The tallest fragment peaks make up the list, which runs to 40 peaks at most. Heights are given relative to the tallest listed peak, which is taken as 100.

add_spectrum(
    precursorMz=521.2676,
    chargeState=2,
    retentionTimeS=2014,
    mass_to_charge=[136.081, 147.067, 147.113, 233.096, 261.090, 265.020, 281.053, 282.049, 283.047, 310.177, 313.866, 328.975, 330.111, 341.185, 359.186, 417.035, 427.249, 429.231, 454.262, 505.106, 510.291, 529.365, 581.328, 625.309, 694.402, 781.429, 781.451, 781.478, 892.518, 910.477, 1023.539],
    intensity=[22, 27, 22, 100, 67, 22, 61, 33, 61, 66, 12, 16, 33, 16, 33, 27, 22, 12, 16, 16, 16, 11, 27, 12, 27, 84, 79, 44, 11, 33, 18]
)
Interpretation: MESLASLYK (0.99)
Chemical formula: C46H76N10O15S; Calculated mass: 1040.5212 Da; Share of listed intensity explained: 45%; Bond coverage: 7 of 8; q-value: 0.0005; From protein: Xaa-Pro dipeptidase (pepQ, Q8X8I1); Organism: Escherichia coli; Order not fixed by the main ion series: S6-L7
Identified fragments: 233.096 [a2] | 781.451 [y7] | 261.090 [b2] | 310.177 [y2] | 330.111 [b3-H2O] | 910.477 [y8] | 581.328 [y5] | 694.402 [y6] | 147.113 [y1] | 510.291 [y4]

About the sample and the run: enzyme=trypsin. Run on TripleTOF 5600.